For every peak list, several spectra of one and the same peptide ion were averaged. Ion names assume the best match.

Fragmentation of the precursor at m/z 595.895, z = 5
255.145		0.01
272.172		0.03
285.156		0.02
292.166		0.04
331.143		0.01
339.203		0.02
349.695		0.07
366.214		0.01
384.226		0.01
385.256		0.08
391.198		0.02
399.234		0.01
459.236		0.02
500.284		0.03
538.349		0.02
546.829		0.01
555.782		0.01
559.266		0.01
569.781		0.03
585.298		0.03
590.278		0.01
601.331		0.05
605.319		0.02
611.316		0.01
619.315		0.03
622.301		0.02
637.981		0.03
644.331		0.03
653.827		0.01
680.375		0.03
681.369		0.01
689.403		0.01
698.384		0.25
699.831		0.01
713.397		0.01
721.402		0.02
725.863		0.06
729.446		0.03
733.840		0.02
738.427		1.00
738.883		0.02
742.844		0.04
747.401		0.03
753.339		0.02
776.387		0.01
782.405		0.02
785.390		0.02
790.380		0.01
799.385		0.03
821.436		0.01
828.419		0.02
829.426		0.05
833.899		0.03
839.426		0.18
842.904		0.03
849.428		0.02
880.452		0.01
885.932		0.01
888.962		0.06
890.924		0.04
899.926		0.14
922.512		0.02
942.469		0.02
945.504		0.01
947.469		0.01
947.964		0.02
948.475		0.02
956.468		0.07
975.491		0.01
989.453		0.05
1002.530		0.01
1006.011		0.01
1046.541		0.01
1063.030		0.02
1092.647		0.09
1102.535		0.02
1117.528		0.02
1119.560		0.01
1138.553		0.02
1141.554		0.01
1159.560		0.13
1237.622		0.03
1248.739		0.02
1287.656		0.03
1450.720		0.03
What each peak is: 272.172 = y2, 385.256 = y3, 500.284 = y4, 601.331 = y5, 698.384 = y6, 349.695 = y6^2+, 829.426 = y7, 989.453 = y8, 1102.535 = y9, 1159.560 = y10, 1287.656 = y11, 644.331 = y11^2+, 1450.720 = y12, 725.863 = y12^2+, 782.405 = y13^2+, 839.426 = y14^2+, 888.962 = y15^2+, 945.504 = y16^2+, 1002.530 = y17^2+, 255.145 = y2-NH3, 292.166 = y5-H2O^2+, 680.375 = y6-H2O, 1141.554 = y10-H2O, 880.452 = y15-NH3^2+, 331.143 = internal-GLC(cam), 391.198 = internal-NIY, 459.236 = internal-KGLC(cam), 681.369 = y6-H2O isotope
Putative IDs:
1. DFYVC(cam)SLSNLVNIYKGLC(cam)MPTDLPR (0.99)
Modifications: carbamidomethylation on C5 and carbamidomethylation on C18 | Formula: C132H207N33O39S3 | Explained intensity: 37% | Bond coverage: 16 of 24 | Protein's organism: Escherichia coli

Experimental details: Material from Escherichia coli was analysed. Fragmentation: HCD.